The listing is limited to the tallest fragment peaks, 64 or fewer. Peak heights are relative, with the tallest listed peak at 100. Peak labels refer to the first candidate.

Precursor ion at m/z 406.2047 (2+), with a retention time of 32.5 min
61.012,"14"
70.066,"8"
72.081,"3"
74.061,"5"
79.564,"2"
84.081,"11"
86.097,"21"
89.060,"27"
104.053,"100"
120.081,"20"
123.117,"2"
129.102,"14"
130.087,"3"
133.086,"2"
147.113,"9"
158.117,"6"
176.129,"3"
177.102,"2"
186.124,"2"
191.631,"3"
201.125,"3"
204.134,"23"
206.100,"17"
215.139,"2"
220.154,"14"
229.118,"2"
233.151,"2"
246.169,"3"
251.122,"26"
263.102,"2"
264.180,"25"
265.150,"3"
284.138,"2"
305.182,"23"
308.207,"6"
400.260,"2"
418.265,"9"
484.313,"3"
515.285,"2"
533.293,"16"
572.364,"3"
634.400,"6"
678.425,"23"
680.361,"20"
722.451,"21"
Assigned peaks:
ion	m/z
y1	147.11
y2	204.13
y3	305.18
y4	418.27
y5	533.29
y6	680.36
y1-H2O	129.10
y1-NH3	130.09
y2-H2O	186.12
y4-NH3(2+)	201.13
y5-H2O	515.29
a2	251.12
int. LT	215.14
int. DL	229.12
int. FD	263.10
immonium T	74.06
immonium K-NH3	84.08
immonium L/I	86.10
immonium M	104.05
immonium F	120.08
Call: MFDLTGK
Confidence in the match: 99%
Modifications: none | Molecular formula: C36H58N8O11S | Calculated monoisotopic mass: 810.3946 Da | Precursor error: +0.3 ppm | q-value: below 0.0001 | Source protein: 3-oxoacyl-[acyl-carrier-protein] reductase (CCNA_01747, A0A0H3C8Q3) | Residues: 1-7 | Protein's organism: Caulobacter vibrioides | Residues the ladder does not order: none

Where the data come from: Sample organism: Caulobacter vibrioides. Experimental condition: strain: NA1000 derivative; material: cells; extract: anti-FLAG co-immunoprecipitation after formaldehyde crosslinking. Peptides were produced with trypsin as the protease. MS instrument: Q Exactive Plus | fragmentation: HCD.